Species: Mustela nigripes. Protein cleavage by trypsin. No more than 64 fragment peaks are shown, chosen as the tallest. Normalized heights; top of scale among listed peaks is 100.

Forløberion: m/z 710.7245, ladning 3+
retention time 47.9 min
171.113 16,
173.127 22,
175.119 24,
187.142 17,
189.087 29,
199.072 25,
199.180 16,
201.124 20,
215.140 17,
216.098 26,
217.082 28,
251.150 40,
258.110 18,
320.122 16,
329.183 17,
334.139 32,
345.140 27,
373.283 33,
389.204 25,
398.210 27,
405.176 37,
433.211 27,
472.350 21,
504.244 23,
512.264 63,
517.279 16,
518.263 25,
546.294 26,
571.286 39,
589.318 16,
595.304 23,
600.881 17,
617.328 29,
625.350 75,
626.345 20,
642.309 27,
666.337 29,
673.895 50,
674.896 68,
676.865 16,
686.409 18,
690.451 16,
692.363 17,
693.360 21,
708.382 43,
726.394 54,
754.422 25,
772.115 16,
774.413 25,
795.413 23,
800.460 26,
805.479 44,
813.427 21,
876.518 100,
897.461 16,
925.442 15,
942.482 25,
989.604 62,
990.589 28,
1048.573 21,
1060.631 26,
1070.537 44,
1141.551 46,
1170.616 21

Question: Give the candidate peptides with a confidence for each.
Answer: HLNFLTSEQALADFAVLIK (99%)

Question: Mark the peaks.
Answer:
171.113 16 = int. AV,
173.127 22 = unassigned,
175.119 24 = unassigned,
187.142 17 = y3++,
189.087 29 = int. TS,
199.072 25 = int. SE-H2O,
199.180 16 = unassigned,
201.124 20 = unassigned,
215.140 17 = int. LT,
216.098 26 = unassigned,
217.082 28 = int. SE,
251.150 40 = b2,
258.110 18 = int. EQ,
320.122 16 = unassigned,
329.183 17 = unassigned,
334.139 32 = int. ADF,
345.140 27 = int. SEQ,
373.283 33 = y3,
389.204 25 = unassigned,
398.210 27 = b7-H2O++,
405.176 37 = int. ADFA,
433.211 27 = int. DFAV,
472.350 21 = y4,
504.244 23 = unassigned,
512.264 63 = b4,
517.279 16 = unassigned,
518.263 25 = unassigned,
546.294 26 = unassigned,
571.286 39 = b10++,
589.318 16 = unassigned,
595.304 23 = unassigned,
600.881 17 = unassigned,
617.328 29 = unassigned,
625.350 75 = b5,
626.345 20 = unassigned,
642.309 27 = unassigned,
666.337 29 = unassigned,
673.895 50 = unassigned,
674.896 68 = unassigned,
676.865 16 = unassigned,
686.409 18 = unassigned,
690.451 16 = y6,
692.363 17 = unassigned,
693.360 21 = unassigned,
708.382 43 = b6-H2O,
726.394 54 = b6,
754.422 25 = unassigned,
772.115 16 = unassigned,
774.413 25 = unassigned,
795.413 23 = b7-H2O,
800.460 26 = unassigned,
805.479 44 = y7,
813.427 21 = b7,
876.518 100 = y8,
897.461 16 = unassigned,
925.442 15 = b8-NH3,
942.482 25 = b8,
989.604 62 = y9,
990.589 28 = unassigned,
1048.573 21 = unassigned,
1060.631 26 = y10,
1070.537 44 = b9,
1141.551 46 = b10,
1170.616 21 = unassigned

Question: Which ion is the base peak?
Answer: For m/z 876.518, the assignment is y8: the last 8 residues (ADFAVLIK), charge 1+.

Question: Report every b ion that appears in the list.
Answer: b2, b4, b5, b6, b7, b8, b9 and b10.

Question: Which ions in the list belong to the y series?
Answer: y3, y4, y6, y7, y8, y9 and y10.

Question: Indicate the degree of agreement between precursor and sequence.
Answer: Using the theoretical m/z of 710.7246, one obtains an error of -0.2 ppm.